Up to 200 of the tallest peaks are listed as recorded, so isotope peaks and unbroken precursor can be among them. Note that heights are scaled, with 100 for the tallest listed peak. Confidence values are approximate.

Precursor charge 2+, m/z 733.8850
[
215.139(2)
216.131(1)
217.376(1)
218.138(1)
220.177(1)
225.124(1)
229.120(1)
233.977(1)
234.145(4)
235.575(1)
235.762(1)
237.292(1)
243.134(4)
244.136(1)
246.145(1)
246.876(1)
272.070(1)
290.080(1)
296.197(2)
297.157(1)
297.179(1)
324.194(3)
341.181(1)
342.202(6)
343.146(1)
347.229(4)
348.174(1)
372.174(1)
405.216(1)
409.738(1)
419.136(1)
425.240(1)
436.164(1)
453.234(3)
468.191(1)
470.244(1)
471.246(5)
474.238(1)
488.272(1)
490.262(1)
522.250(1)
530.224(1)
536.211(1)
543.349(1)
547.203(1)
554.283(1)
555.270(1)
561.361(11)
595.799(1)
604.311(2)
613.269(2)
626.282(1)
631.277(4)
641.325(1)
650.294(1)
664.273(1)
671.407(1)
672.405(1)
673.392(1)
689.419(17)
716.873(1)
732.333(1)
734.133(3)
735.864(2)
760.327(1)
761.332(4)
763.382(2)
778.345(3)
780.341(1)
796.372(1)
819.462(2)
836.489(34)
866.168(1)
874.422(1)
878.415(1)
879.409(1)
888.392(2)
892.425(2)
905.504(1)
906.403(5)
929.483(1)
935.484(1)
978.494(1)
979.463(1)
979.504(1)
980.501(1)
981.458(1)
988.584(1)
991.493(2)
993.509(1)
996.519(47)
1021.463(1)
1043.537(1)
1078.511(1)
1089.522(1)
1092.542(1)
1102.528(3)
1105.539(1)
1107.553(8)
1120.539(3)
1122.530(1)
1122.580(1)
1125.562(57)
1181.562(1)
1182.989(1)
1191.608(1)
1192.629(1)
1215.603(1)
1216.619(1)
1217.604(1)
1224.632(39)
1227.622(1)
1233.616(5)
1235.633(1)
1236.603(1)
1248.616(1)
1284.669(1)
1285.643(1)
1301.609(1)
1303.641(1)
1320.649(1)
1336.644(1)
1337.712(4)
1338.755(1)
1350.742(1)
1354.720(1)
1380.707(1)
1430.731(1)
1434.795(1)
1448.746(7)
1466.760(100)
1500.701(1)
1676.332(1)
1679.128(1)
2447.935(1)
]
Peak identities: [(234.145, "y2 +SK"), (347.229, "y3 +I"), (561.361, "y4 +K[hydroxyisobutyryl]"), (689.419, "y5 +Q"), (836.489, "y6 +F"), (996.519, "y7 +C[Carbamidomethyl]"), (1125.562, "y8 +E"), (1224.632, "y9 +V"), (1337.712, "y10 +L"), (243.134, "b2 +EL"), (342.202, "b3 +V"), (471.246, "b4 +E"), (631.277, "b5 +C[Carbamidomethyl]"), (778.345, "b6 +F"), (906.403, "b7 +Q"), (1120.539, "b8 +K[hydroxyisobutyryl]"), (1233.616, "b9 +I"), (1320.649, "b10 +S"), (216.131, "y2-H2O"), (543.349, "y4-H2O"), (671.407, "y5-H2O"), (819.462, "y6-NH3"), (409.738, "y6-H2O²⁺"), (1107.553, "y8-H2O"), (554.283, "y8-H2O²⁺"), (604.311, "y9-NH3²⁺"), (225.124, "b2-H2O"), (324.194, "b3-H2O"), (453.234, "b4-H2O"), (613.269, "b5-H2O"), (760.327, "b6-H2O"), (888.392, "b7-H2O"), (1102.528, "b8-H2O"), (1215.603, "b9-H2O"), (215.139, "a2"), (878.415, "a7"), (1092.542, "a8"), (1466.760, "precursor"), (229.120, "VE internal"), (272.070, "EC[Carbamidomethyl]-H2O internal"), (290.080, "EC[Carbamidomethyl] internal"), (436.164, "C[Carbamidomethyl]FQ internal"), (650.294, "C[Carbamidomethyl]FQK[hydroxyisobutyryl] internal"), (244.136, "b2+i")]
Plausible peptides:
#1 ELVEC[Carbamidomethyl]FQK[hydroxyisobutyryl]ISK - good
PTMs: carbamidomethylation on C5 and hydroxyisobutyrylation on K8 | Elemental formula: C65H107N15O21S | Intensity explained: 85% | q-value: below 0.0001 | Protein match: Delta(3,5)-Delta(2,4)-dienoyl-CoA isomerase, mitochondrial (Ech1, O35459) | Residues: 87-97 | Protein's organism: Mus musculus | Measured neutral mass: 1465.755 Da

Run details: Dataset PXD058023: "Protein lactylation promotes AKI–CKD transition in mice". Organism of origin: Mus musculus. Sample details: material: kidney. Digested with trypsin. Spectra were acquired on timsTOF Pro. Fragment m/z values are singly charged equivalents where a charge could be assigned, and as recorded otherwise.